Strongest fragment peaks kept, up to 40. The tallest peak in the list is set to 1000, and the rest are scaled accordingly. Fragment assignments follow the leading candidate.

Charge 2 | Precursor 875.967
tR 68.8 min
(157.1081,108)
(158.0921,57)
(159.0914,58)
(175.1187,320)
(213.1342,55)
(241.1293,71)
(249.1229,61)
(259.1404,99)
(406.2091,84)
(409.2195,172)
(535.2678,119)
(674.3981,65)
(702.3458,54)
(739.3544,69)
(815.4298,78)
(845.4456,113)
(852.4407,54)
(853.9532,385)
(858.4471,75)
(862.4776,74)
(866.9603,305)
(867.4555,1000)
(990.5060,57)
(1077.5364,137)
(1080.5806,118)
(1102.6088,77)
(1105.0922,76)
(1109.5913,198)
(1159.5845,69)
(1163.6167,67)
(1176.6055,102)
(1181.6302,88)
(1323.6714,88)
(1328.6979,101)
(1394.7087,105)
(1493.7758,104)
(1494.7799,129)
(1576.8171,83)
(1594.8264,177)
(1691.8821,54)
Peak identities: {"y1-18": 157.1081, "y1-17": 158.0921, "y1": 175.1187, "b2-17": 241.1293, "int(TF)": 249.1229, "y2-17": 259.1404, "y3-17": 406.2091, "b6": 674.3981, "b8-17": 845.4456, "b8": 862.4776, "prec-18^2": 866.9603, "prec-17^2": 867.4555, "y8": 990.5060, "y9": 1077.5364, "b10": 1080.5806, "y10-17": 1159.5845, "b11-18": 1163.6167, "y10": 1176.6055, "b11": 1181.6302, "y11": 1323.6714, "b12": 1328.6979, "y12": 1394.7087, "y13": 1493.7758, "y13+i": 1494.7799, "b14": 1576.8171, "y14": 1594.8264}
Best candidate: RTVAFVSTFATFFTR - near certain
Calculated monoisotopic mass: 1749.9202 Da
Intensity explained: 71%
Bonds covered: 12 of 14
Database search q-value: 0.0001
Taxon: Drosophila melanogaster
Measured neutral mass: 1749.919 Da
Residues the ladder does not order: F9-A10, F13-T14

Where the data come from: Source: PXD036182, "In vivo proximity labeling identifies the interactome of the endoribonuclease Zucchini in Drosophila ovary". The sample material stems from Drosophila melanogaster. Sample conditions: material: ovary; genotype: transgenic Zucchini-TurboID; treatment: bait: Zucchini-TurboID; extract: streptavidin-enriched biotinylated peptides. Digestion: trypsin. Spectra from Orbitrap Eclipse, fragmentation method HCD.